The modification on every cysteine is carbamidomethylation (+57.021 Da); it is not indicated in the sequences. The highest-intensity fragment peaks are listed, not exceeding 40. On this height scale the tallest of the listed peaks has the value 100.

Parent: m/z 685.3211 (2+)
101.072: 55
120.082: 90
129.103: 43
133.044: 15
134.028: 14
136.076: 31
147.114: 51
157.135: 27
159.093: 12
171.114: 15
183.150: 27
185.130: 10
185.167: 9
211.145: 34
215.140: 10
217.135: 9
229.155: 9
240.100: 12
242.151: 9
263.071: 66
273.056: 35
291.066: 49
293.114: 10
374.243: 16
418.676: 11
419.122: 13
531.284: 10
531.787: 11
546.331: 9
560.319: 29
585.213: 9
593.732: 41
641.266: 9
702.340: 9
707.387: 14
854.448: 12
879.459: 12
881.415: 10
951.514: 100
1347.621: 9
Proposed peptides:
  CEQ[Deamidated]PFFWNIK	0.99
Modifications: deamidation on Q3; Calculated monoisotopic mass: 1368.6173 Da; Mass error: +7.6 ppm; Bond coverage: 6 of 9; Source protein: WD repeat and FYVE domain-containing protein 1 (WDFY1, Q8IWB7); Neutral mass: 1368.628 Da
Assignments: y1 = 147.114, y3 = 374.243, y4 = 560.319, y5 = 707.387, y6 = 854.448, y7 = 951.514, b3 = 419.122, y1-18 = 129.103, a1 = 133.044, immonium F = 120.082, immonium W = 159.093

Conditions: Organism(s): Homo sapiens. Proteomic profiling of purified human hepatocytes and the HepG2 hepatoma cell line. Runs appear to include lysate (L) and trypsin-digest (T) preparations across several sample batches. Sample details: method: Q Exactive, LC-MS/MS. Digestion of the proteins employed trypsin. The data were collected using HCD fragmentation.